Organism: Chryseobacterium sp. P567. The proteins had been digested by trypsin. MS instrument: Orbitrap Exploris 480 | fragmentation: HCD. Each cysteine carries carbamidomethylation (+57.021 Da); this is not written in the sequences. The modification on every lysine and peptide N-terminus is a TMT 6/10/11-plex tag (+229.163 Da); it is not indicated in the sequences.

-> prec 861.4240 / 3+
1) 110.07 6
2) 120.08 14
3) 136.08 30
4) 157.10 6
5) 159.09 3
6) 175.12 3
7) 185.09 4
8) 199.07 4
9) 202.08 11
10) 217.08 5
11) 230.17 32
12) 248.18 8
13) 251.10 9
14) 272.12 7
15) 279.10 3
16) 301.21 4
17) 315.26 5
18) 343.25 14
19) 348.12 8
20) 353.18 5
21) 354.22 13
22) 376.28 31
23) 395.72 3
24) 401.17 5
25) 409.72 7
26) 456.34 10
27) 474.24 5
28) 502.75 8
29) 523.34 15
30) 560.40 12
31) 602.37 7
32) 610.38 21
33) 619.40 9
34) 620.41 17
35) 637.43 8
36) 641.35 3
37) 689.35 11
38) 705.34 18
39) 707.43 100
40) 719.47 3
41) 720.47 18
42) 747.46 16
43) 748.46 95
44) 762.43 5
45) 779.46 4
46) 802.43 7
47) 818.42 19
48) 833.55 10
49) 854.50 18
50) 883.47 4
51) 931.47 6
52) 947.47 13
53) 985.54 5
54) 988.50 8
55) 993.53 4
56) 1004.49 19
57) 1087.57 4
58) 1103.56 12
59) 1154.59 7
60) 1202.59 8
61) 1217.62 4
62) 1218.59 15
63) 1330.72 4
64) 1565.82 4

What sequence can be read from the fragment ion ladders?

The precursor sits at m/z 861.4240 with charge 3+, so the neutral mass is 2581.250 Da.

For the y series, read from the C-terminus and start from water plus a proton (19.018):
y1 376.28: +357.26 = K(+229.16)
y2 523.34: +147.06 = F
y3 610.38: +87.04 = S
y4 707.43: +97.05 = P
y5 854.50: +147.07 = F
y6 985.54: +131.04 = M
End of the y ladder to MH+: 1596.72 = an open gap

Series: b; read from: N-terminus; start: a proton (1.007):
b1 301.21: +300.20 = A with the terminal +229.16
b? 705.34: +404.13 = an open gap
b? 818.42: +113.08 = L/I
b? 947.47: +129.05 = E
b? 1004.49: +57.02 = G
b? 1103.56: +99.07 = V
b? 1218.59: +115.03 = D

From b 1218.59, y 985.54 and the neutral mass: 379.13 = an open gap

Combined: A<gap 404.13>LEGVD<gap 379.13>MFPSFK. These steps give only the mass of each gap. L is written for L/I.

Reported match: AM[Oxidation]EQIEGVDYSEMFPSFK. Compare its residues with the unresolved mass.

404.13: M[Oxidation]EQ, 404.137 by calculation
379.13: YSE, 379.138 by calculation
Its calculated mass is 2581.249 Da, and the precursor gives 2581.250.

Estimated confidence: 99%
Peak annotations: 120.08: Imm-F, 136.08: Imm-Y, 157.10: int. GV, 185.09: int. PS, 199.07: int. SE-H2O, 217.08: int. SE, 230.17: tag ion, 251.10: int. YS, 272.12: int. GVD, 279.10: int. DY, 301.21: b1, 348.12: int. SEM, 354.22: y4++, 376.28: y1, 401.17: int. EGVD, 523.34: y2, 610.38: y3, 641.35: b4-CH4SO, 705.34: b4, 707.43: y4, 818.42: b5, 854.50: y5, 883.47: b6-CH4SO, 947.47: b6, 985.54: y6, 1004.49: b7, 1103.56: b8, 1154.59: b9-CH4SO, 1218.59: b9